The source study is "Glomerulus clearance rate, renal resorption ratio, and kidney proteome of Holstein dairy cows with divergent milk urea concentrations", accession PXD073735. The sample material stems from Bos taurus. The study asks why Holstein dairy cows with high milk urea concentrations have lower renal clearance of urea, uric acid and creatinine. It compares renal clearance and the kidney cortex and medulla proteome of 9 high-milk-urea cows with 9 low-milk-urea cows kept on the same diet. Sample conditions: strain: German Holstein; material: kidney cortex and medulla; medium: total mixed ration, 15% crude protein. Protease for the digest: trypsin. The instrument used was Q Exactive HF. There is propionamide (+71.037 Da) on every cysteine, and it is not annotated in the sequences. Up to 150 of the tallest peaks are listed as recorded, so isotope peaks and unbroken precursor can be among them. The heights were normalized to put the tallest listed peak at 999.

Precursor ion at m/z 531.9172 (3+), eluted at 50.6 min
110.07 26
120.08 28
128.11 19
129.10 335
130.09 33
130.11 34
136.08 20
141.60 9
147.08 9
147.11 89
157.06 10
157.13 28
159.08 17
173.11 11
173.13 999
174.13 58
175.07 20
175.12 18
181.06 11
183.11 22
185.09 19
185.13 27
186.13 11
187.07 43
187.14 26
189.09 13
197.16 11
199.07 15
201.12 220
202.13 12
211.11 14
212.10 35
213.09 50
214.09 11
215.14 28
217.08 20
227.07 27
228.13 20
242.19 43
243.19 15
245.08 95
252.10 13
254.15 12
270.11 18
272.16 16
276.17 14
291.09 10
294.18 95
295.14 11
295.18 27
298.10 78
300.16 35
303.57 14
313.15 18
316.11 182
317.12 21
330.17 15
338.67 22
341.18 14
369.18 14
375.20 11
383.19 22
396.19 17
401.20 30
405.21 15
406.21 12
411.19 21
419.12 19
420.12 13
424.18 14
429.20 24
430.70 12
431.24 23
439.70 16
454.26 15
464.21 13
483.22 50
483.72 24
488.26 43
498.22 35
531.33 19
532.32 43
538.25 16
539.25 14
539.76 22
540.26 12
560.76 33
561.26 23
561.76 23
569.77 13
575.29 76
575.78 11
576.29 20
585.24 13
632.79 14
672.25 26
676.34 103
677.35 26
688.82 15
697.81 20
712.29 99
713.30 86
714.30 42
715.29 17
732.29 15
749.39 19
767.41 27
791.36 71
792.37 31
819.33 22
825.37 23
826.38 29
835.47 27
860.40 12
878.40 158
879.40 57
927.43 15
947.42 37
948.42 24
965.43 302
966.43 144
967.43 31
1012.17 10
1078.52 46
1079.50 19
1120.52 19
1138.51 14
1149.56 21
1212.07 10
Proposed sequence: SLEDALSSDTSGHFK
How sure: 99%
Molecular formula: C67H104N18O27 | Precursor error: -1.3 ppm | Residues whose order the peaks leave open: S1-L2
Fragment matches: y1 (147.11), y2 (294.18), y3 (431.24), y4 (488.26), y5 (575.29), y6 (676.34), y6++ (338.67), y7 (791.36), y7++ (396.19), y8 (878.40), y8++ (439.70), y9 (965.43), y9++ (483.22), y10 (1078.52), y10++ (539.76), y11 (1149.56), y12++ (632.79), b2 (201.12), b3 (330.17), y1-H2O (129.10), y1-NH3 (130.09), y2-H2O (276.17), y8-H2O++ (430.70), y9-H2O (947.42), b2-H2O (183.11), b5-H2O (498.22), a2 (173.13), internal-SS-CO (147.08), internal-SS-H2O (157.06), internal-AL-CO (157.13), internal-DA-CO (159.08), internal-SS (175.07), internal-AL (185.13), internal-DA (187.07), internal-TS (189.09), internal-DT-H2O (199.07), internal-DT (217.08), internal-ED-H2O (227.07), internal-ED (245.08), internal-ALS-H2O (254.15), internal-ALS (272.16), internal-EDA-H2O (298.10), internal-DAL (300.16), internal-EDA (316.11), internal-LEDA (429.20), immonium H (110.07), immonium F (120.08), y1-H2O M+1 (130.11), a2 M+1 (174.13), b2 M+1 (202.13), y2 M+1 (295.18), internal-EDA M+1 (317.12), y9++ M+1 (483.72), y10++ M+1 (540.26), y5 M+1 (576.29), y6 M+1 (677.35), y7 M+1 (792.37), y8 M+1 (879.40), y9-H2O M+1 (948.42), y9 M+1 (966.43), y9 M+2 (967.43)